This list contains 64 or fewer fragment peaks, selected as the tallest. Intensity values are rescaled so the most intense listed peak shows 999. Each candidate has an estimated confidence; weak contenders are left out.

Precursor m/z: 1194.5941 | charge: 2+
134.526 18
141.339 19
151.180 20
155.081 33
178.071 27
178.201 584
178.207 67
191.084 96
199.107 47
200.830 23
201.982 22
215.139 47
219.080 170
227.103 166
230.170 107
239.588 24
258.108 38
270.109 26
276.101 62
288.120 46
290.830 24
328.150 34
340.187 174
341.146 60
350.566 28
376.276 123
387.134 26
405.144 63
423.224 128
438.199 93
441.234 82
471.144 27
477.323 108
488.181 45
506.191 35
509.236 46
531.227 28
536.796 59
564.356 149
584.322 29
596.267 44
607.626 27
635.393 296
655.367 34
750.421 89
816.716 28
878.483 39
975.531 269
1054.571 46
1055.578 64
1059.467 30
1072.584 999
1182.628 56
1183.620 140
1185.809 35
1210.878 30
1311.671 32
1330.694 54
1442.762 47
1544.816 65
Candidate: M(ox)AGETPELTLEQPPQDASTK(tmt), 99%
Mods: oxidation on M1 and a TMT 6/10/11-plex tag on K20 | Chemical formula: C98[13C]4H167N24[15N]O38S | Theoretical neutral mass: 2387.1729 Da | Mass error: +0.3 ppm | Share of listed intensity explained: 72% | Cleavages seen: 13 of 19 | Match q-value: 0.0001 | Measured neutral mass: 2387.174 Da | Order not shown by the fragments: M1-A2, P6-T9, L10-Q12
What each peak is:
155.081,b2-CH4SO
191.084,a2
199.107,int(TP)
215.139,int(LT)
219.080,b2
227.103,int(PE)
230.170,tag ion
258.108,int(EQ)
270.109,int(GET-H2O)
276.101,b3
288.120,int(GET)
328.150,int(ETP)
340.187,int(PEL)
341.146,b4-CH4SO
376.276,y1
387.134,b4-H2O
405.144,b4
438.199,int(PPQD)
441.234,int(TPEL)
477.323,y2
488.181,b5-H2O
506.191,b5
509.236,int(PPQDA)
564.356,y3
596.267,int(PPQDAS)
635.393,y4
750.421,y5
878.483,y6
975.531,y7
1054.571,y8-H2O
1072.584,y8
1182.628,y9-H2O
1183.620,y9-NH3
1311.671,y10-H2O
1442.762,y11

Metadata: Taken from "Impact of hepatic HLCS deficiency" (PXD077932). Sample species: Mus musculus. Recorded for this sample: run type: fraction series; material: liver; genotype: Hlcs floxed; time: 24 h fasted; tmt mix: eGFP-injected control and iCre-injected Hlcs liver knockout; fraction: 4. Proteolytic enzyme: trypsin. MS instrument: Orbitrap Fusion Lumos | fragmentation: HCD.